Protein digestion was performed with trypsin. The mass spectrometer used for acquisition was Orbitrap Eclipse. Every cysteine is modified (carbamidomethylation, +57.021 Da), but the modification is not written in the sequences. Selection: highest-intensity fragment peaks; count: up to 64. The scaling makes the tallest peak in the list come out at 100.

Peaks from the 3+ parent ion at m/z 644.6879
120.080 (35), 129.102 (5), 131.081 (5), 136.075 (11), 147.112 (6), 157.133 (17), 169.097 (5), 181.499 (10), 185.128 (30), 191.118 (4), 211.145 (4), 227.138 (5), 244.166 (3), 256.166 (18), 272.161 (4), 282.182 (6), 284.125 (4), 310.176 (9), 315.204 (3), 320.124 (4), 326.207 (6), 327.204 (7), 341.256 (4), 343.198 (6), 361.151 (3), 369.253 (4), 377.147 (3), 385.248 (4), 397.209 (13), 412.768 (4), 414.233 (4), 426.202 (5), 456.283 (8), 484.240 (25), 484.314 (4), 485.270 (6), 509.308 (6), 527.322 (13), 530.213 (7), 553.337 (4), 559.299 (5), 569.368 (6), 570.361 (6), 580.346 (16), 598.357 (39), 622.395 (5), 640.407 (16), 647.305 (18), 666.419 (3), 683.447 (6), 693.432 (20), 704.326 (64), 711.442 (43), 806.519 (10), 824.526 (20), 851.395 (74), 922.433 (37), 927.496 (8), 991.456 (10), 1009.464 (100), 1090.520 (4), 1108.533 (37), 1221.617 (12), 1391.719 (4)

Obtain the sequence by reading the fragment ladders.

Precursor (3+) at m/z 644.6879: neutral mass 1931.042 Da.

Here is the y series, read from the C-terminus and starting from water plus a proton (19.018):
y1 147.112: +128.094 = K
y2 310.176: +163.064 = Y
y3 397.209: +87.033 = S
y4 484.240: +87.031 = S
y5 647.305: +163.065 = Y
y6 704.326: +57.021 = G
y7 851.395: +147.069 = F
y8 922.433: +71.038 = A
y9 1009.464: +87.031 = S
y10 1108.533: +99.069 = V
y11 1221.617: +113.084 = L/I
y13 1391.719: +170.102 = a gap that could be A + V, or G + L/I
Intact peptide (MH+) less the final y ion: 540.33 = an open gap

b series, reading in from the N-terminus, initial value a proton (1.007):
b2 185.128: +184.121 = a gap that could be A + L/I
b3 256.166: +71.038 = A
b4 369.253: +113.087 = L/I
b? 598.357: +229.104 = a gap that could be Q + T
b? 711.442: +113.085 = L/I
b? 824.526: +113.084 = L/I

Across the two ladders, b 369.253 to the complement of y 1391.719: 172.08 = a gap that could be A + T
Across the two ladders, b 598.357 to the complement of y 1391.719: 57.02 = G

These singly charged ions give only part of the sequence: (184.121 Da)AL(172.08 Da)GLLVSAFGYSSYK. Leu and Ile weigh the same, so both are written L.

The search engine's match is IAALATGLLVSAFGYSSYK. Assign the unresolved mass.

184.121: IA, 184.121 by calculation
172.08: AT, 172.085 by calculation
Whole peptide: calculated 1931.040 Da, measured 1931.042.

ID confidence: firm
Fragment assignments:
ion	m/z
y1	147.11
y2	310.18
y3	397.21
y4	484.24
y5	647.31
y6	704.33
y7	851.40
y7^2	426.20
y8	922.43
y9	1009.46
y10	1108.53
y11	1221.62
y13	1391.72
b2	185.13
b3	256.17
b4	369.25
b7	598.36
b8	711.44
b9	824.53
y1-H2O	129.10
y9-H2O	991.46
y10-H2O	1090.52
b7-H2O	580.35
b8-H2O	693.43
b9-H2O	806.52
a2	157.13
a4	341.26
a7	570.36
a8	683.45
int TGL	272.16
int AALA	327.20
int LATG	343.20
int TGLL	385.25
immonium F	120.08
immonium Y	136.08